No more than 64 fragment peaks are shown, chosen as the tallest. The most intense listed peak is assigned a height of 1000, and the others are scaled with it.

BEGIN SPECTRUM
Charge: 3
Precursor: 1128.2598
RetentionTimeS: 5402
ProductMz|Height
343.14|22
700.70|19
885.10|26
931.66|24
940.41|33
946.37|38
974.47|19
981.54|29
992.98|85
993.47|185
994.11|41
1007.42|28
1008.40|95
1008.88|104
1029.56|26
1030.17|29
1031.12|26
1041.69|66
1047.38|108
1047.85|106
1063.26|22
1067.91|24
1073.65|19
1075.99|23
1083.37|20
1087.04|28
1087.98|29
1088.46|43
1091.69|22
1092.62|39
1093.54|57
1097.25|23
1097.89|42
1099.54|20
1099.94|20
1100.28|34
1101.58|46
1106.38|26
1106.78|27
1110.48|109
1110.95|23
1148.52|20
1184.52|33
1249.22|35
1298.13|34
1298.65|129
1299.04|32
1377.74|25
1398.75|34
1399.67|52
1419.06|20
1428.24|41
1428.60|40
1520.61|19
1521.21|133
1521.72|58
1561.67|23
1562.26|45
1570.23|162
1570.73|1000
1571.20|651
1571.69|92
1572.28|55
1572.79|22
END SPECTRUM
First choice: (+304.21)-K(+304.21)FTTAIEGGEDQVPDVAEVGTTWVPQ 85%
Theoretical neutral mass: 3381.7589 Da
Error: -0.4 ppm
Explained intensity: 36%
Source protein: Sugar ABC transporter, sugar-binding protein (KY5_1999c, A0A291Q6B2)
Residues: 85-110
Protein's organism: Streptomyces formicae
Peak annotations: 1570.73 b24^2+, 993.47 b13^2+, 1521.21 b23^2+, 1298.65 b19^2+, 1041.69 b14^2+, 1399.67 b7, 1398.75 y13, 343.14 y3

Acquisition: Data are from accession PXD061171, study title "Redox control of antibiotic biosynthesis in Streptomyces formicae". In terms of species, the sample is from Streptomyces formicae. Sample details: material: whole-cell biomass; medium: SFM agar; time: 5 days growth. Protease for the digest: trypsin. Fragmentation: CID; instrument: Orbitrap Eclipse. Expect fragment mass errors of up to 0.5 m/z.